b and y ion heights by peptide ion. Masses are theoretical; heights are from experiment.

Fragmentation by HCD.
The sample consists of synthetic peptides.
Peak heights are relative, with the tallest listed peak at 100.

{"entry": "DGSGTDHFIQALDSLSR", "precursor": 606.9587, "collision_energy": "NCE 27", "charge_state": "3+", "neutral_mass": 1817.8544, "productMz": [173.056, 175.119, 231.637, 260.088, 262.151, 289.151, 317.109, 335.625, 345.693, 375.235, 381.211, 409.159, 418.157, 445.241, 462.267, 465.701, 501.783, 529.731, 565.249, 577.294, 621.791, 643.846, 670.243, 679.305, 690.378, 701.360, 722.821, 751.884, 761.415, 780.394, 817.311, 823.910, 852.421, 889.474, 930.395, 1002.558, 1058.454, 1129.491, 1149.626, 1242.575], "intensity": [13, 3, 1, 7, 8, 1, 1, 1, 5, 8, 1, 2, 1, 4, 37, 5, 1, 23, 25, 100, 1, 3, 2, 1, 37, 3, 1, 5, 45, 24, 10, 16, 2, 13, 18, 2, 7, 14, 1, 1], "ion": ["b2", "y1", "y4++", "b3", "y2", "y5++", "b4", "b7++", "y6++", "y3", "y7++", "b8++", "b5", "y8++", "y4", "b9++", "y9++", "b10++", "b11++", "y5", "b12++", "y11++", "b7", "b13++", "y6", "y12++", "b14++", "y13++", "y7", "y14++", "b8", "y15++", "y16++", "y8", "b9", "y9", "b10", "b11", "y10", "b12"]}

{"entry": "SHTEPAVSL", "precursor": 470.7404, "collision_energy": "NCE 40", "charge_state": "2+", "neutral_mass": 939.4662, "productMz": [110.071, 132.102, 219.134, 225.098, 276.624, 326.146, 455.188, 552.241, 623.278, 722.347], "intensity": [14, 70, 80, 100, 3, 40, 63, 7, 36, 4], "ion": ["Imm-H", "y1", "y2", "b2", "b5++", "b3", "b4", "b5", "b6", "b7"]}

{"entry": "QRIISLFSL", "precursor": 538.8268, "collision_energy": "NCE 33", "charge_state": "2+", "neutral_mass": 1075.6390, "productMz": [132.102, 219.134, 285.167, 299.687, 356.229, 366.202, 398.251, 429.763, 473.279, 511.335, 598.367, 711.451, 858.520, 945.552], "intensity": [27, 70, 5, 3, 2, 4, 4, 1, 1, 11, 29, 100, 72, 16], "ion": ["y1", "y2", "b2", "b5++", "b6++", "y3", "b3", "b7++", "b8++", "b4", "b5", "b6", "b7", "b8"]}